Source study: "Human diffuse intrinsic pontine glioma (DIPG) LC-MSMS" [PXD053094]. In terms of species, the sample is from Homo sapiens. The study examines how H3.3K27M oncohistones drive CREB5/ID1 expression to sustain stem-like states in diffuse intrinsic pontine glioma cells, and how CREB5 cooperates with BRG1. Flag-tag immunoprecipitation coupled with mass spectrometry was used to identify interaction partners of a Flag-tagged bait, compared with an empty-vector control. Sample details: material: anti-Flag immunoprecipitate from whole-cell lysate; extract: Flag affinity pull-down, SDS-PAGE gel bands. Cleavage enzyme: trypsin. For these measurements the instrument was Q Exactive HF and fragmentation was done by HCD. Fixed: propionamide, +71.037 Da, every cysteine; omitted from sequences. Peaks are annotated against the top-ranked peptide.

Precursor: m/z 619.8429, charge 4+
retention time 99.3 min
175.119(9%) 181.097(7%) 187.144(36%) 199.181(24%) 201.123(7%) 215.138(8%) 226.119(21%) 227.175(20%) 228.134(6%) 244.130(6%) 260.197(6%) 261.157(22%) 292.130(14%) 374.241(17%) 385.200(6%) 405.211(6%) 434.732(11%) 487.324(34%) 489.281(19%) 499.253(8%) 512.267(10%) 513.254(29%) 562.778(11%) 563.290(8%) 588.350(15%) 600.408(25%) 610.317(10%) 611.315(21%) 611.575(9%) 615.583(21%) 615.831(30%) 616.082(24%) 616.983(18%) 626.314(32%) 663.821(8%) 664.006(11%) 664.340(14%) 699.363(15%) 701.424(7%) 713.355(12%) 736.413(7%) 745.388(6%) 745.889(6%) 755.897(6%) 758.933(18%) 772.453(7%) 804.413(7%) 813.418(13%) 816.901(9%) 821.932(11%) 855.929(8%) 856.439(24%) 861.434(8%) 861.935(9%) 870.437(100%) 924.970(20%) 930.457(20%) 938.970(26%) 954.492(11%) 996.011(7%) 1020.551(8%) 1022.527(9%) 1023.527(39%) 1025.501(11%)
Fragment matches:
* 244.130 = y2-NH3
* 261.157 = y2
* 292.130 = b2
* 374.241 = y3
* 405.211 = b3
* 487.324 = y4
* 600.408 = y5
* 615.583 = p-NH3++++
* 615.831 = p-NH3++++ M+1
* 616.082 = p-NH3++++ M+2
* 930.457 = b16-NH3++
* 938.970 = b16++
* 1025.501 = b8
Possible sequences:
1) YQLLQLVEPFGVISNHLILNK plus a potassium ion in place of a proton (+37.956 Da), site not determined	40%
2) another sequence or form	60%
Precursor neutral mass: 2475.342 Da